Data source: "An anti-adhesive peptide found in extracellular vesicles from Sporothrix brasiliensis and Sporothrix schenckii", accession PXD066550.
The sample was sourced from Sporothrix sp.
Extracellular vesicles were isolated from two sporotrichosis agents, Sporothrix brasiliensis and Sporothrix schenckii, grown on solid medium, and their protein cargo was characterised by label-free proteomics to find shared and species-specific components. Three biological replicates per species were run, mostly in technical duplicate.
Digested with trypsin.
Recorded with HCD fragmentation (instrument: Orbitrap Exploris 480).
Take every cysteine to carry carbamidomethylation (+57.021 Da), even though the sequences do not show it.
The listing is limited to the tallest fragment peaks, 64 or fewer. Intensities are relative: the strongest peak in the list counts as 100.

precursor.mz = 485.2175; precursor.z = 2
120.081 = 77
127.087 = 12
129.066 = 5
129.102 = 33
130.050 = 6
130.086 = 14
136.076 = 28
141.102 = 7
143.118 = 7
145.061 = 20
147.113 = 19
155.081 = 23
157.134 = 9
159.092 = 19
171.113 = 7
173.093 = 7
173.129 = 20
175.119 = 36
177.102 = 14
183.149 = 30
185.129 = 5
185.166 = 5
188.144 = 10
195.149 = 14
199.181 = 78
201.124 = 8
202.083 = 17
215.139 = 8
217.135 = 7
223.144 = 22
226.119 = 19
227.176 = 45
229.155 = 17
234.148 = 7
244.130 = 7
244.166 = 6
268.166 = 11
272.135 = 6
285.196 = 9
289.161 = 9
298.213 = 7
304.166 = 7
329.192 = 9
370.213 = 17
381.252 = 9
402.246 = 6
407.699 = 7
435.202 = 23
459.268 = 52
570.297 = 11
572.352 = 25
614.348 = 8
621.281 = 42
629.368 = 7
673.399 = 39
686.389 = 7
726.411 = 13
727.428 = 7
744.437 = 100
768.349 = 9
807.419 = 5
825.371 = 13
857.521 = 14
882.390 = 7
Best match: SGGFWMER
Chance of being right: 99%
Next best: n/a
Modified residues: none; Formula: C43H60N12O12S; Calculated monoisotopic mass: 968.4174 Da; Mass error: +3.1 ppm; Explained intensity: 23%; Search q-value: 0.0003; Order not fixed by the main ion series: M6-E7
Peak assignments: {"Imm-F": 120.08, "b2": 145.06, "Imm-W": 159.09, "y1": 175.12, "b3": 202.08, "y3": 435.20, "y4": 621.28, "y5": 768.35, "y6": 825.37, "y7": 882.39}